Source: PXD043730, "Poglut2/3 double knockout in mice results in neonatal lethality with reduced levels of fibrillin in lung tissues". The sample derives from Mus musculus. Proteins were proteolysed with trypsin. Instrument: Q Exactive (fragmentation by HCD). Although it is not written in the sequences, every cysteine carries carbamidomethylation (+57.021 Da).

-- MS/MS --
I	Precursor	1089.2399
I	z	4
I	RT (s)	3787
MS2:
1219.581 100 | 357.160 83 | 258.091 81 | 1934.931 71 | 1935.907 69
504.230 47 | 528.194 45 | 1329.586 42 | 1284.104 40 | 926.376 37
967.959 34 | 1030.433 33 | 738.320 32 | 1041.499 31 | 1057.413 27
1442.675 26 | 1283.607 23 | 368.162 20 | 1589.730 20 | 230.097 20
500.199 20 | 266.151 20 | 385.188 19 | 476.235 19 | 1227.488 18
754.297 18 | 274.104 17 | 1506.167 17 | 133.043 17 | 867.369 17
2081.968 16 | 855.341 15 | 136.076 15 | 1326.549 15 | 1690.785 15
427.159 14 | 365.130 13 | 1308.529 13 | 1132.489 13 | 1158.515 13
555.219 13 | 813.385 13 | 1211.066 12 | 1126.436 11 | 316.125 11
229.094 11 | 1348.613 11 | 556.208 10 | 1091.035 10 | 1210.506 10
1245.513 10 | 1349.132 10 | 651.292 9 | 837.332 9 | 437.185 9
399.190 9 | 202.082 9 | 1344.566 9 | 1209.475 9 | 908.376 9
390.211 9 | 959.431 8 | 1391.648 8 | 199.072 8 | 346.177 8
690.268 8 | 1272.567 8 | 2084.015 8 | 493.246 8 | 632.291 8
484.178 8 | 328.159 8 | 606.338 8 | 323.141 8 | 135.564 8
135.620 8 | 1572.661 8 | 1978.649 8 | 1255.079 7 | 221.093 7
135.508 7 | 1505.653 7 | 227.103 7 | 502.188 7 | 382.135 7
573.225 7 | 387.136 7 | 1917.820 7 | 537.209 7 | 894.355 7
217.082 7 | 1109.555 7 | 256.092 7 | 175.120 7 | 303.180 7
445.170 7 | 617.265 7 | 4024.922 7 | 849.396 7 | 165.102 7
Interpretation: YGFCPETAMSTVGGNSEGAPCVFPFTFLGNKYESCTSAGR (99%)
Mods: only the fixed ones | Monoisotopic mass: 4352.8912 Da | Explained intensity: 77% | Source protein: 72 kDa type IV collagenase (Mmp2, P33434) | Location: 329-368 | Measured neutral mass: 4352.930 Da
Identified fragments:
| m/z | ion |
|---|---|
| 1219.581 | y(21)++ |
| 357.160 | int. PCV |
| 258.091 | int. CP |
| 1934.931 | y(17) |
| 504.230 | int. PCVF |
| 528.194 | b(4) |
| 1329.586 | y(12) |
| 1284.104 | y(23)++ 13C |
| 926.376 | b(8) |
| 967.959 | y(17)++ |
| 1030.433 | y(9) |
| 738.320 | y(7) |
| 1041.499 | y(18)++ |
| 1057.413 | b(9) |
| 1442.675 | y(13) |
| 1283.607 | y(23)++ |
| 368.162 | b(3) |
| 1589.730 | y(14) |
| 230.097 | int. CP-CO |
| 500.199 | a(4) |
| 1227.488 | b(11)-H2O |
| 754.297 | b(6) |
| 274.104 | int. SEG |
| 1506.167 | y(28)++ 13C |
| 133.043 | Imm-C(cam) |
| 867.369 | y(8) |
| 2081.968 | y(18) |
| 855.341 | b(7) |
| 136.076 | Imm-Y |
| 1326.549 | b(12)-H2O |
| 1690.785 | y(15) |
| 365.130 | int. GFC |
| 1158.515 | y(10) |
| 813.385 | y(21)+++ |
| 1211.066 | y(21)-NH3++ |
| 1126.436 | b(10)-H2O |
| 316.125 | int. GGNS |
| 229.094 | int. GGN |
| 1091.035 | y(19)++ |
| 1245.513 | b(11) |
| 651.292 | y(6) |
| 837.332 | b(7)-H2O |
| 399.190 | int. PETA |
| 202.082 | int. NS |
| 1344.566 | b(12) |
| 908.376 | b(8)-H2O |
| 390.211 | y(4) |
| 959.431 | y(17)-NH3++ |
| 1391.648 | y(25)++ |
| 199.072 | int. SE-H2O |
| 346.177 | int. PFT |
| 1272.567 | y(11) |
| 493.246 | int. FPFT |
| 1572.661 | b(15) |
| 1255.079 | y(22)++ |
| 221.093 | b(2) |
| 1505.653 | y(28)++ |
| 227.103 | int. PE |
| 387.136 | int. CPE |
| 217.082 | int. SE |
| 256.092 | int. SEG-H2O |
| 175.120 | y(1) |
| 303.180 | y(3) |
| 617.265 | int. PETAMS |